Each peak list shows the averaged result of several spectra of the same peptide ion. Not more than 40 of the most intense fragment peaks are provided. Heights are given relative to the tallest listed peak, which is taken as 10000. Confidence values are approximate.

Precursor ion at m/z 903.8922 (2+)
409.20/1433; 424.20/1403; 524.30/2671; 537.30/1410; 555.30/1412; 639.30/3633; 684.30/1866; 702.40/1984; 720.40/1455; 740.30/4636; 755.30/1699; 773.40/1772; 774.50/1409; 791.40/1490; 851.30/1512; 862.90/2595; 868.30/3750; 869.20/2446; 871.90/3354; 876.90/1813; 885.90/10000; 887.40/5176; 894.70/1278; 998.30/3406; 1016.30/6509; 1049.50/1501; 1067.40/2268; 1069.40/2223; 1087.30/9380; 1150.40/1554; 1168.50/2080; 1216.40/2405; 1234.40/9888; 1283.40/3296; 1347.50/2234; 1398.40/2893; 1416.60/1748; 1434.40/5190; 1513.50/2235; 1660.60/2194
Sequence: STAISLFAEM(ox)TDDDM(ox)K
P(correct): 0.99
Modifications: oxidation on M10 and oxidation on M15
Elemental formula: C74H119N17O31S2
Taxon: Schizosaccharomyces pombe
Ion assignments: y3 (409.20), y4 (524.30), b6-H2O (555.30), y5 (639.30), b7-H2O (702.40), b7 (720.40), y6 (740.30), b8-H2O (773.40), b8 (791.40), y15-H2O++ (851.30), y7 (887.40), precursor-H2O++ (894.70), y8 (1016.30), b10-H2O (1049.50), b10 (1067.40), y9-H2O (1069.40), y9 (1087.30), b11-H2O (1150.40), b11 (1168.50), y10-H2O (1216.40), y10 (1234.40), b12 (1283.40), y11 (1347.50), b13 (1398.40), y12-H2O (1416.60), y12 (1434.40), b14 (1513.50), b15 (1660.60)

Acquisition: Taxon: Schizosaccharomyces pombe. For these spectra the fragmentation method was CID. The fragment scans are low resolution (about ±0.5 m/z).